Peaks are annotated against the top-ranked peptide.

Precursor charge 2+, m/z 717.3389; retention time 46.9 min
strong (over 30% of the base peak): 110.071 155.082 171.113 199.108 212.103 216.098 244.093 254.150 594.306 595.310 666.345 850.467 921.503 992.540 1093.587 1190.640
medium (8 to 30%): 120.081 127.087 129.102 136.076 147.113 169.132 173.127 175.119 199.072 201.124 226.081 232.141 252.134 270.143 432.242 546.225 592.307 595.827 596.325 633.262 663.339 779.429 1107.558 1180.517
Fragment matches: immonium H (110.071), immonium F (120.081), a2 (127.087), b2 (155.082), internal-DGA (244.093), b3 (254.150), y5 (546.225), y6 (633.262), y11 (1180.517)
Proposed peptides:
- GPVTDLAFSHDGAF, probability 55%
- other, probability 45%
Observed mass: 1432.663 Da

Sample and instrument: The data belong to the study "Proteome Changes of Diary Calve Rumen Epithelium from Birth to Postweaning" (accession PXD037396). Source species: Bos taurus. Experimental condition: strain: Holstein; material: rumen epithelium. enzyme=trypsin. Peptides were fragmented with HCD and the spectra were recorded on Q Exactive HF.